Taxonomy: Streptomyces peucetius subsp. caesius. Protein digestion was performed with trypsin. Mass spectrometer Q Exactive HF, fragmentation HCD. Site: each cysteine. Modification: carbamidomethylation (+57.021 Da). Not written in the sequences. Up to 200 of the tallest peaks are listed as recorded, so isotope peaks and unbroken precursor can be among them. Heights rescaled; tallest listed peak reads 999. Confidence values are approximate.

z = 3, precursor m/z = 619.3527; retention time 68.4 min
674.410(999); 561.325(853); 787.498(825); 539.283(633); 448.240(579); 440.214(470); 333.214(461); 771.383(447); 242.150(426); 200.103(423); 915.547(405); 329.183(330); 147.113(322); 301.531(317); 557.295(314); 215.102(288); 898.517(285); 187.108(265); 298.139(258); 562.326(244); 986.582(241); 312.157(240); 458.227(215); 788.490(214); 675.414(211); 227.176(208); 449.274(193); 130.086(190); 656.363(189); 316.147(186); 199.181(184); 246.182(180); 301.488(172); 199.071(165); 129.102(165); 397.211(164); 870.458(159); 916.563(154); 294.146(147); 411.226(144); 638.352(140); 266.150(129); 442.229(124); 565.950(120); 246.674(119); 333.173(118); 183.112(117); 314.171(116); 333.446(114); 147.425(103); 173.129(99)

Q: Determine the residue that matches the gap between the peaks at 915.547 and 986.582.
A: It works out to 71.035, which fits alanine (A) (residue mass 71.037).

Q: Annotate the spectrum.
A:
* 147.113 = y1 +K
* 246.182 = y2 +V
* 333.214 = y3 +S
* 448.240 = y4 +D
* 561.325 = y5 +L
* 674.410 = y6 +L
* 787.498 = y7 +L
* 915.547 = y8 +Q
* 986.582 = y9 +A
* 458.227 = b4
* 557.295 = b5 +V
* 656.363 = b6 +V
* 771.383 = b7 +D
* 870.458 = b8 +V
* 129.102 = y1-H2O
* 130.086 = y1-NH3
* 449.274 = y8-H2O++
* 199.071 = b2-H2O
* 312.157 = b3-H2O
* 440.214 = b4-H2O
* 539.283 = b5-H2O
* 638.352 = b6-H2O
* 187.108 = internal-SV
* 199.181 = internal-LL-CO
* 200.103 = internal-AQ
* 215.102 = internal-VD
* 227.176 = internal-LL
* 242.150 = internal-LQ
* 314.171 = internal-VVD
* 329.183 = internal-SLQ
* 442.229 = internal-QVVD
* 562.326 = y5 isotope
* 675.414 = y6 isotope

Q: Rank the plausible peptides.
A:
1) ESLQVVDVAQLLLDSVK [0.99]

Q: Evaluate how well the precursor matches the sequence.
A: Calc. m/z 619.3507, error +3.2 ppm.

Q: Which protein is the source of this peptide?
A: (Fe-S)-binding protein (OGH68_19520, A0ABY6I8W3), residues 718 to 734.

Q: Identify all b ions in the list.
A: b4, b5, b6, b7 and b8.

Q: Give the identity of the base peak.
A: The peak at m/z 674.410 belongs to y6, i.e. the last 6 residues (LLDSVK), charge 1+.